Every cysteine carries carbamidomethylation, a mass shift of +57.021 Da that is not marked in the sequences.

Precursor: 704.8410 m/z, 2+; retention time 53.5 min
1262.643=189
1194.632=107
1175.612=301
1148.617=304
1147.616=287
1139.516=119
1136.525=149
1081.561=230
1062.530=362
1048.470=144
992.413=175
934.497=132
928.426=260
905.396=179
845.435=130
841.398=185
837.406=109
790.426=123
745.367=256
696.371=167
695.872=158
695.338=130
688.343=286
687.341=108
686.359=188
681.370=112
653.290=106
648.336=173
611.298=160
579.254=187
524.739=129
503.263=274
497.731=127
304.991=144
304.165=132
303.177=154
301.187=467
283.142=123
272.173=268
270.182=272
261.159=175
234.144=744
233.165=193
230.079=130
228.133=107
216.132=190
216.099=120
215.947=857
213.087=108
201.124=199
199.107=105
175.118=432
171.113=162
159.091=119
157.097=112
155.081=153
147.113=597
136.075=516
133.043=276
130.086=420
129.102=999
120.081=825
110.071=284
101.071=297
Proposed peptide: IGVFSCGPPAM(+15.99)TR
Certainty: firm, 98%
PTMs: oxidation on M11; Formula: C60H97N17O18S2; Monoisotopic mass: 1407.6639 Da; Explained intensity: 21%; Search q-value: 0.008; Order not fixed by the main ion series: I1-G2, F4-S5, P8-T12
Assigned peaks:
1262.643=189 [?]
1194.632=107 [?]
1175.612=301 [?]
1148.617=304 [?]
1147.616=287 [?]
1139.516=119 [?]
1136.525=149 [?]
1081.561=230 [?]
1062.530=362 [?]
1048.470=144 [?]
992.413=175 [?]
934.497=132 [?]
928.426=260 [y9-CH4SO]
905.396=179 [y8]
845.435=130 [?]
841.398=185 [y8-CH4SO]
837.406=109 [?]
790.426=123 [?]
745.367=256 [y7]
696.371=167 [?]
695.872=158 [?]
695.338=130 [?]
688.343=286 [y6]
687.341=108 [?]
686.359=188 [?]
681.370=112 [y7-CH4SO]
653.290=106 [?]
648.336=173 [?]
611.298=160 [?]
579.254=187 [?]
524.739=129 [?]
503.263=274 [?]
497.731=127 [?]
304.991=144 [?]
304.165=132 [?]
303.177=154 [?]
301.187=467 [?]
283.142=123 [?]
272.173=268 [?]
270.182=272 [b3]
261.159=175 [?]
234.144=744 [?]
233.165=193 [?]
230.079=130 [?]
228.133=107 [?]
216.132=190 [?]
216.099=120 [?]
215.947=857 [?]
213.087=108 [?]
201.124=199 [?]
199.107=105 [?]
175.118=432 [y1]
171.113=162 [b2]
159.091=119 [?]
157.097=112 [?]
155.081=153 [?]
147.113=597 [?]
136.075=516 [?]
133.043=276 [imm. C(cam)]
130.086=420 [?]
129.102=999 [?]
120.081=825 [imm. F]
110.071=284 [?]
101.071=297 [?]

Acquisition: The digesting enzyme was trypsin. Fragmentation was carried out by HCD, with Q Exactive HF-X as the instrument.